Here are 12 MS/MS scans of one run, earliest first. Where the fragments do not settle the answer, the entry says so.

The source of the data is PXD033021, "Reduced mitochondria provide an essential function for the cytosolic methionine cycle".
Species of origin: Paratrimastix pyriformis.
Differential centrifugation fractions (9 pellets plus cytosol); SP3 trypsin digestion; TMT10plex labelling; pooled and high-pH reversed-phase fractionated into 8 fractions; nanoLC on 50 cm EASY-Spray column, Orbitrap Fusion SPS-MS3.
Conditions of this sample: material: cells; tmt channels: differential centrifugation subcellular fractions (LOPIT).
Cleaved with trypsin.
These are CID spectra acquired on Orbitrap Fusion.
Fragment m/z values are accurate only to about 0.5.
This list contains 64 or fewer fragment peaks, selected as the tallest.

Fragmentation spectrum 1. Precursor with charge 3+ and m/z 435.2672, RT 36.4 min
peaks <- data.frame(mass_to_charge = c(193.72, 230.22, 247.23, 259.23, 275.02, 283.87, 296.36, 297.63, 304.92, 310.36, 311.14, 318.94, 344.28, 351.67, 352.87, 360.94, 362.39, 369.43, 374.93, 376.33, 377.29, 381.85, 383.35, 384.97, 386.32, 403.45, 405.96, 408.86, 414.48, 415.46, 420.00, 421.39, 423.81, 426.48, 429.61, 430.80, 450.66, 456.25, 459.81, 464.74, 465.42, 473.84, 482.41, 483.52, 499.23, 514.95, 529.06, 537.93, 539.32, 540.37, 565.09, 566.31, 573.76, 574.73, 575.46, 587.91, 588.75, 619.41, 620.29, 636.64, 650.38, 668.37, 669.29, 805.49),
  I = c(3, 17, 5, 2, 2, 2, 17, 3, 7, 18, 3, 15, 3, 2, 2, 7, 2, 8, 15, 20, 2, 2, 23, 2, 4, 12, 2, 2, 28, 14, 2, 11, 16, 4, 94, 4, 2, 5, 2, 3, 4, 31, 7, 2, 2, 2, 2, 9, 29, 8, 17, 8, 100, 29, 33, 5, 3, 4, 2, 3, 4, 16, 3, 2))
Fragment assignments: none made
Top hit: no reliable match

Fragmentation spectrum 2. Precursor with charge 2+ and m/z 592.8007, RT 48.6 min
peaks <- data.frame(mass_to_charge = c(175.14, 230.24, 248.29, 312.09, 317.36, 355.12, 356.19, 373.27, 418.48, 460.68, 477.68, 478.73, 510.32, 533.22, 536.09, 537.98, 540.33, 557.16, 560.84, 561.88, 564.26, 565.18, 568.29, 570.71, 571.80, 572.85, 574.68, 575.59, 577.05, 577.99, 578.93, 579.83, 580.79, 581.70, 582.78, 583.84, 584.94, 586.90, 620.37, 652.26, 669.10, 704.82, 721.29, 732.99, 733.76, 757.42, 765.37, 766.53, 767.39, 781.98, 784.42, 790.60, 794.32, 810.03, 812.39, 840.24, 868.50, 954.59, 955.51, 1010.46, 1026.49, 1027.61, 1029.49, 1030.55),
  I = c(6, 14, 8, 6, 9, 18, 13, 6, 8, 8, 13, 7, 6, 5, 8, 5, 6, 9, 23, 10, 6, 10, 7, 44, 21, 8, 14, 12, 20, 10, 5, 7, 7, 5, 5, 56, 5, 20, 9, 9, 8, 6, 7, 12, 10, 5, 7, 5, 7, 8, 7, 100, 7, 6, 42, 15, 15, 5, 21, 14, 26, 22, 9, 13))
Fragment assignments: 175.14 = y1 | 373.27 = y3 | 533.22 = y4 | 620.37 = y5 | 767.39 = y6 | 868.50 = y7 | 317.36 = b1 | 565.18 = b3 | 652.26 = b4 | 812.39 = b5 | 1010.46 = b7 | 355.12 = y3-H2O | 794.32 = b5-H2O | 784.42 = a5 | 583.84 = precursor-H2O++
Top hit: [+229.1629]-STFSC[+57.0215]PTR
Conf.: 90%

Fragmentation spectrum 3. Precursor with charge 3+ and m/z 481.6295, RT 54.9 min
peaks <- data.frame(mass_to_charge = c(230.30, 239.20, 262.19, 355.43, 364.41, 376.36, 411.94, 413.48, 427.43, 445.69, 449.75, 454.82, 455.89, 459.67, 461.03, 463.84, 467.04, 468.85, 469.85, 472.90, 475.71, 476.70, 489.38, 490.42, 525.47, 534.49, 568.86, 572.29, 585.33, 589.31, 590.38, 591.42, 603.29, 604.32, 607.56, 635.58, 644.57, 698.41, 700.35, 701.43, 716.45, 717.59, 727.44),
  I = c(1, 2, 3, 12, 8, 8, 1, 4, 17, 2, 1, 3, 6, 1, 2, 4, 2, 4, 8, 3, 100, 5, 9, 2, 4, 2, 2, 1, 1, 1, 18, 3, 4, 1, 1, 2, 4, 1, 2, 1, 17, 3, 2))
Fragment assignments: 376.36 = y1 | 489.38 = y2 | 590.38 = y3 | 364.41 = y4++ | 603.29 = b4 | 716.45 = b5 | 427.43 = b6++ | 355.43 = y4-H2O++ | 468.85 = b7-H2O++ | 475.71 = precursor-H2O+++ | 490.42 = y2 isotope | 591.42 = y3 isotope | 604.32 = b4 isotope | 717.59 = b5 isotope
Top hit: [+229.1629]-ANSTLHTLK[+229.1629]
Conf.: 90%

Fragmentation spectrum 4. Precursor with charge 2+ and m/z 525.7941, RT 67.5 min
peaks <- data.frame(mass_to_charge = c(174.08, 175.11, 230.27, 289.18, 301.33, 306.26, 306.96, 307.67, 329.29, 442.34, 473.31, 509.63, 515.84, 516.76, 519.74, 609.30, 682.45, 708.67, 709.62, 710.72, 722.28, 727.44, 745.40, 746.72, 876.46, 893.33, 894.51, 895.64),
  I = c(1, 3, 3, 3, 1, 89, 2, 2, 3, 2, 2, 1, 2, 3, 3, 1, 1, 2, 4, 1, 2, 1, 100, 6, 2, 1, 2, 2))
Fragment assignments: 175.11 = y1 | 306.26 = y2 | 722.28 = y6 | 329.29 = b1 | 442.34 = b2 | 745.40 = b5 | 876.46 = b6 | 289.18 = y2-NH3 | 727.44 = b5-H2O | 516.76 = precursor-H2O++
Top hit: [+229.1629]-VLSTDMR
Conf.: 75%

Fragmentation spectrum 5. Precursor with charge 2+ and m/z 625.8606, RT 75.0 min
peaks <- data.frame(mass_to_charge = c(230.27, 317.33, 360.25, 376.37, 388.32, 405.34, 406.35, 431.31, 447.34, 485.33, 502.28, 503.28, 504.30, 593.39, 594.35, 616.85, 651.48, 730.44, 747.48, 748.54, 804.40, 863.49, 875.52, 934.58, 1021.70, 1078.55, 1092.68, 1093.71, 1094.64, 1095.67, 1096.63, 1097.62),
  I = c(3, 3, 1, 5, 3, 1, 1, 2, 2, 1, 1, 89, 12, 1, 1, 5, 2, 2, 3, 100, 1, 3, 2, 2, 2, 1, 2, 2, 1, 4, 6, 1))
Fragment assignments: none made
Top hit: no reliable match

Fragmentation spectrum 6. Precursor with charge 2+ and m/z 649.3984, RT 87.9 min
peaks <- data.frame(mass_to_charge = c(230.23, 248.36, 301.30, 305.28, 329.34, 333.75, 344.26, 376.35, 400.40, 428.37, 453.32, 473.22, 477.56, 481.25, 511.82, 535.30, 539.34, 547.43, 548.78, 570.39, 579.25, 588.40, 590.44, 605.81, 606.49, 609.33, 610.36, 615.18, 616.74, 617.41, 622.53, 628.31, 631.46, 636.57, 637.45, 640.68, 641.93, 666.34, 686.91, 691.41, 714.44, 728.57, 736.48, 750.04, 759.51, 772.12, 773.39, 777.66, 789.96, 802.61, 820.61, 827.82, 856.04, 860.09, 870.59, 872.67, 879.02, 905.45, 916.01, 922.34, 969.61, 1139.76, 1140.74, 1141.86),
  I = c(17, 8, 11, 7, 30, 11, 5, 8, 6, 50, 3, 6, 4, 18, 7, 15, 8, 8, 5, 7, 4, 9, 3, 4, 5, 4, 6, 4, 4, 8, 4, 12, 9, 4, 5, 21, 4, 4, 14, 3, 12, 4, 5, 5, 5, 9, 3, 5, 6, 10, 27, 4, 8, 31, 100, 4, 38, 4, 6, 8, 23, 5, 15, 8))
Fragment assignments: 376.35 = y1 | 539.34 = y2 | 610.36 = y3 | 870.59 = y5 | 969.61 = y6 | 329.34 = b1 | 428.37 = b2 | 759.51 = b5 | 301.30 = a1 | 400.40 = a2 | 640.68 = precursor-H2O++
Top hit: [+229.1629]-VVPYAYK[+229.1629]
Conf.: 90%

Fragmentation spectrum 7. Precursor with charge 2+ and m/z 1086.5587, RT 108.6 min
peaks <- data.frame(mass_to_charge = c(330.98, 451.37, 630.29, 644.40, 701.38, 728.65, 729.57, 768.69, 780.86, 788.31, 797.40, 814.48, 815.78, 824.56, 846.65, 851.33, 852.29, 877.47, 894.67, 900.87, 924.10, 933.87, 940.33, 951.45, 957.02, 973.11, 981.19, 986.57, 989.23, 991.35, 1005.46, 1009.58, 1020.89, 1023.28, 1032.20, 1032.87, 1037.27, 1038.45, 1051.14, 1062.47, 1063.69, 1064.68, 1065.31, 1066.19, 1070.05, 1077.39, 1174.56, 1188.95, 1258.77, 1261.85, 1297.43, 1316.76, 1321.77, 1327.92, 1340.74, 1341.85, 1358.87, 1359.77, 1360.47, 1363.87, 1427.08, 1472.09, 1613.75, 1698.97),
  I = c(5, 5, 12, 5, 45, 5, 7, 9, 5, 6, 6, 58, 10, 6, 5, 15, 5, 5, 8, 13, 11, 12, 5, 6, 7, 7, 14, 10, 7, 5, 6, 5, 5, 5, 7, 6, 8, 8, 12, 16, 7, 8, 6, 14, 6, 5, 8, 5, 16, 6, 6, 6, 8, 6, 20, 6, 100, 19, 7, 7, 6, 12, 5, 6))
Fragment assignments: 851.33 = y7 | 1358.87 = y12 | 1613.75 = y15 | 630.29 = b4 | 701.38 = b5 | 814.48 = b6 | 1321.77 = b11 | 1340.74 = y12-H2O | 852.29 = y7 isotope | 1341.85 = y12-H2O isotope | 1359.77 = y12 isotope
Top hit: [+229.1629]-EAEAALPPVVDGETFNQR
Conf.: 90%

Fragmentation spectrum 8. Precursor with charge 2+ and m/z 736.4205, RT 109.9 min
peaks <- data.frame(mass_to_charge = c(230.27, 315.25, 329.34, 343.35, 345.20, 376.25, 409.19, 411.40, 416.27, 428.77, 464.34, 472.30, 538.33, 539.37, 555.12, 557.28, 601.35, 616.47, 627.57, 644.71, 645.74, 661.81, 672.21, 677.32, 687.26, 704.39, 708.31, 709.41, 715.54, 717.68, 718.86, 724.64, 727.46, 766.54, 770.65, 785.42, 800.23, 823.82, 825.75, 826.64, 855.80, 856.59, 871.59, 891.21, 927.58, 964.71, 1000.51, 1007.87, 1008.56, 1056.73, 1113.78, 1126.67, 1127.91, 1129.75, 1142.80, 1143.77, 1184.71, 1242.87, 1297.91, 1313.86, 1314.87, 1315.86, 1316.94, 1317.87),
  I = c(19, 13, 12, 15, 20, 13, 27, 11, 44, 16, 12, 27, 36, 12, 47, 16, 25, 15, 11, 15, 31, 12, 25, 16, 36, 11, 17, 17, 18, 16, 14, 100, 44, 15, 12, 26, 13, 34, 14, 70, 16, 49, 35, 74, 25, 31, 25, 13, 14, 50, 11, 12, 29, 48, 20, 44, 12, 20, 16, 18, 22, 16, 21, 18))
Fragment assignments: 345.20 = y3 | 856.59 = y8 | 428.77 = y8++ | 927.58 = y9 | 464.34 = y9++ | 1056.73 = y10 | 1143.77 = y11 | 329.34 = b1 | 416.27 = b2 | 616.47 = b4 | 715.54 = b5 | 1127.91 = b9 | 1297.91 = b11 | 1126.67 = y11-NH3 | 727.46 = precursor-H2O++
Top hit: [+229.1629]-VSEAVLDSPLGR
Conf.: 75%

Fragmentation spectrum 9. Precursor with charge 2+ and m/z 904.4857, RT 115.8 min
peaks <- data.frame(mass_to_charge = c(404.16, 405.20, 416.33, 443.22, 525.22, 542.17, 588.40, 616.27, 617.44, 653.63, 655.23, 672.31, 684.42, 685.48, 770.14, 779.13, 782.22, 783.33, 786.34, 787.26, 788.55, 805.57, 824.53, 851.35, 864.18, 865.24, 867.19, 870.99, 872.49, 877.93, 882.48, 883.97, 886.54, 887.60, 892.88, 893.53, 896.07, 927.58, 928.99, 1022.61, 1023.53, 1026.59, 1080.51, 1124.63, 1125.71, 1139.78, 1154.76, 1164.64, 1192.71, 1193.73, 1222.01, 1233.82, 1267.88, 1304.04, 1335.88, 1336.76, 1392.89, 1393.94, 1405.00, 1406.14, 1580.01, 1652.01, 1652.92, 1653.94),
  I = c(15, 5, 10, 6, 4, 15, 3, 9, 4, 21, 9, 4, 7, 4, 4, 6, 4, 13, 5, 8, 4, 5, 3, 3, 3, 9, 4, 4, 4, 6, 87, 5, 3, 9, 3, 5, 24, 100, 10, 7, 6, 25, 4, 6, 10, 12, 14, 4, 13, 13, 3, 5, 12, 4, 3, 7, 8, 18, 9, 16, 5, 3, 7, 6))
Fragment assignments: 404.16 = y4 | 616.27 = y6 | 786.34 = y8 | 1124.63 = y11 | 1335.88 = y13 | 1392.89 = y14 | 416.33 = b1 | 684.42 = b4 | 1022.61 = b7 | 1192.71 = b9 | 1405.00 = b11 | 542.17 = a3 | 1164.64 = a9 | 405.20 = y4 isotope | 617.44 = y6 isotope | 685.48 = b4 isotope | 1023.53 = b7 isotope
Top hit: [+229.1629]-WGPNPLQGLPDSAAR
Conf.: 75%

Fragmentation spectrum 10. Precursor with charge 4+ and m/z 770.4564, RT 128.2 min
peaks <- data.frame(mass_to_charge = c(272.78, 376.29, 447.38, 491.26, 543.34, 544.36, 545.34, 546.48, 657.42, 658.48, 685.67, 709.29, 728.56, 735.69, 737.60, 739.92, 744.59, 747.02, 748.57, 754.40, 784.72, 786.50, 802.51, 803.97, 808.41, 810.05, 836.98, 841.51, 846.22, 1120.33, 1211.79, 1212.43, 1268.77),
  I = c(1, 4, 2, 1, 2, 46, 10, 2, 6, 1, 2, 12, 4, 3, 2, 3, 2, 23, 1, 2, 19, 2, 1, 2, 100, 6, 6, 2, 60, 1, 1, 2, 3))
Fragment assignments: 376.29 = y1 | 544.36 = y3 | 657.42 = y4 | 728.56 = y5 | 685.67 = b14+++ | 709.29 = b15+++ | 747.02 = b16+++ | 784.72 = b17+++ | 808.41 = b18+++ | 846.22 = b19+++ | 545.34 = y3 isotope | 658.48 = y4 isotope
Top hit: [+229.1629]-AYPSIHAC[+57.0215]PDK[+229.1629]IELAIIAIPAK[+229.1629]
Conf.: 90%

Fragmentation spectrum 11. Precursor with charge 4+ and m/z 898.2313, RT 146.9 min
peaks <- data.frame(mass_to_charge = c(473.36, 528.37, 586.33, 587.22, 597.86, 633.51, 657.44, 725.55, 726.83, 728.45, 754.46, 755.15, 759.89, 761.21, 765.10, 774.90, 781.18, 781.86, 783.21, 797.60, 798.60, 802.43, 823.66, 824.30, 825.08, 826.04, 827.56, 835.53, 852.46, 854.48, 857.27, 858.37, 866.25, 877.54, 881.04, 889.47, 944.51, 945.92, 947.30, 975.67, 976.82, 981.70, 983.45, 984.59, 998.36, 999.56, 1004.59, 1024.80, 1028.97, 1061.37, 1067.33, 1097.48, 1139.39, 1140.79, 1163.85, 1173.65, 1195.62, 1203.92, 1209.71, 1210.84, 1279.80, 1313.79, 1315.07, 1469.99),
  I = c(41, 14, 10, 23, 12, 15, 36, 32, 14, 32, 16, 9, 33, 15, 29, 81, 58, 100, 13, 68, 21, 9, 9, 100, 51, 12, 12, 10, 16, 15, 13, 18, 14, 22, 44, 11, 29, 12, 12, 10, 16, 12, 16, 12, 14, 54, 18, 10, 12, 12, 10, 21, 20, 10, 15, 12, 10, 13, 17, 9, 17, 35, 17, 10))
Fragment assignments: 728.45 = y8 | 1004.59 = y10 | 1313.79 = y13 | 657.44 = y13++ | 1469.99 = y15 | 528.37 = b3 | 725.55 = b13++ | 947.30 = b18++ | 1061.37 = b20++ | 1139.39 = b22++ | 797.60 = a6
Top hit: [+229.1629]-VAQPTVSANPAPSASEGVEVGVPVIFEPGALGASR
Conf.: 90%

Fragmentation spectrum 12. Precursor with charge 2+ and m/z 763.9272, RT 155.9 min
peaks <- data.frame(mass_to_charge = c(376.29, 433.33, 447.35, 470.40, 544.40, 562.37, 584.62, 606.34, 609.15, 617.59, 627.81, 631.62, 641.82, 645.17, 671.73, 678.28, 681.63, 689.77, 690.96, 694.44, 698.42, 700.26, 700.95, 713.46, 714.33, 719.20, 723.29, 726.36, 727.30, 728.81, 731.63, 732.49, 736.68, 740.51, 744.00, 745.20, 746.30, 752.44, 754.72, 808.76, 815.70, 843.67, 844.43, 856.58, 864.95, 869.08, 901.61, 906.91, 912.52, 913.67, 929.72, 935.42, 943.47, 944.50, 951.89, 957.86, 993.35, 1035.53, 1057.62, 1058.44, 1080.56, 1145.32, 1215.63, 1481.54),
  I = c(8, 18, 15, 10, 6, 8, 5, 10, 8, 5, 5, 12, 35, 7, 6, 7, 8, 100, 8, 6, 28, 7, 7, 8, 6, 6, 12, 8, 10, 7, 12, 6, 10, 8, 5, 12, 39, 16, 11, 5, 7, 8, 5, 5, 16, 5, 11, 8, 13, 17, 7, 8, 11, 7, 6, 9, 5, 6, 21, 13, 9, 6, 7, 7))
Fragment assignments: none made
Top hit: no peptide assigned